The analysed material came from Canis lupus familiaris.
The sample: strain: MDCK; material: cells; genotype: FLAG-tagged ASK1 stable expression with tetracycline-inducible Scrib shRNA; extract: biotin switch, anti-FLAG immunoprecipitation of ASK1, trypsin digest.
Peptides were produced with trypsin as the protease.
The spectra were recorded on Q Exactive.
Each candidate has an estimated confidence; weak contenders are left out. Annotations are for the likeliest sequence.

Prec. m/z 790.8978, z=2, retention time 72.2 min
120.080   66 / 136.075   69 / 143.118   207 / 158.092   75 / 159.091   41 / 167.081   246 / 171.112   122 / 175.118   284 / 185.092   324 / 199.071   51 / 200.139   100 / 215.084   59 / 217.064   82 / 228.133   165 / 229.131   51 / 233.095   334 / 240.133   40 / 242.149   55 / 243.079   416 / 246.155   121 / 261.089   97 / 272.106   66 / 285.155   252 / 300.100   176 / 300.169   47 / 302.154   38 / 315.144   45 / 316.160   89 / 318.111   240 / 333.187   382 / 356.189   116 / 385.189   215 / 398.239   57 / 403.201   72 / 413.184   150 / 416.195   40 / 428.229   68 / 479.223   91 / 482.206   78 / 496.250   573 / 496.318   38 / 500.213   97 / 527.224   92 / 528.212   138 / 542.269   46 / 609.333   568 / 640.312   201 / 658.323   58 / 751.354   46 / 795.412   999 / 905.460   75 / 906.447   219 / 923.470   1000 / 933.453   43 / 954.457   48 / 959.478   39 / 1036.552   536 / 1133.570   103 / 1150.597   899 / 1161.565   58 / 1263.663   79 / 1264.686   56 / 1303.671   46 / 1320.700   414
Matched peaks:
mz,ion
175.118,y1
246.155,y2
333.187,y3
496.250,y4
609.333,y5
795.412,y6
923.470,y7
1036.552,y8
1150.597,y9
1320.700,y11
261.089,b2
318.111,b3
658.323,b6
158.092,y1-NH3
229.131,y2-NH3
316.160,y3-NH3
479.223,y4-NH3
905.460,y7-H2O
906.447,y7-NH3
1133.570,y9-NH3
1303.671,y11-NH3
243.079,b2-H2O
300.100,b3-H2O
413.184,b4-H2O
527.224,b5-H2O
528.212,b5-NH3
640.312,b6-H2O
233.095,a2
143.118,internal-GL-CO
171.112,internal-GL
200.139,internal-LN-CO
228.133,internal-LN
242.149,internal-LQ
285.155,internal-GLN
300.169,internal-WL
302.154,internal-MGL
315.144,internal-QW
356.189,internal-NLQ
398.239,internal-GLNL
416.195,internal-MGLN
428.229,internal-LQW
542.269,internal-NLQW
136.075,immonium Y
159.091,immonium W
Top candidate: EMGLNLQWLYSAR [confident]
Formula: C71H109N19O20S
Matched intensity: 85%
Bonds covered: 11 of 12
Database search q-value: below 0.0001
Order not fixed by the main ion series: E1-M2